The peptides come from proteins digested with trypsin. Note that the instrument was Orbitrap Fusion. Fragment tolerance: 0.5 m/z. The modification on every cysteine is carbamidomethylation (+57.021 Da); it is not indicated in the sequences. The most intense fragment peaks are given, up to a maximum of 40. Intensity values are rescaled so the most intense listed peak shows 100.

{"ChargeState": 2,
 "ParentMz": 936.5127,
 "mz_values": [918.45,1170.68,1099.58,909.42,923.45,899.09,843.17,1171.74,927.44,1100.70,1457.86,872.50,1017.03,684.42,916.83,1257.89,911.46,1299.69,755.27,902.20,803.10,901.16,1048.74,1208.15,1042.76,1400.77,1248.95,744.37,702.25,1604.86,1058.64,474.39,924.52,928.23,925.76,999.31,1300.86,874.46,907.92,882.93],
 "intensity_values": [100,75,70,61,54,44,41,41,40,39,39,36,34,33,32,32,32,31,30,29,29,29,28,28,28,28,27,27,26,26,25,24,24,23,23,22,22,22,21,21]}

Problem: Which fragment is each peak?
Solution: y4 (474.39), y9 (1042.76), y10 (1099.58), y11 (1170.68), y12 (1299.69), y13 (1400.77), y14 (1457.86), y15 (1604.86), y15²⁺ (803.10), y17²⁺ (901.16), b7 (702.25), b11 (1058.64), b7-H2O or y6-NH3 (684.42), y10+i (1100.70), y11+i (1171.74), y12+i (1300.86)

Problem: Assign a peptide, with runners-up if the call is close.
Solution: {"APVFGTEAGDILQVIDVK": "99%"}

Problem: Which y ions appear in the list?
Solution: y4, y9, y10, y11, y12, y13, y14, y15 and y17.

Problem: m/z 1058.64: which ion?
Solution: The signal at m/z 1058.64 is annotated b11: the first 11 residues (APVFGTEAGDI), charge 1+.

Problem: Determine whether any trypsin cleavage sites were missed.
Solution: No missed sites.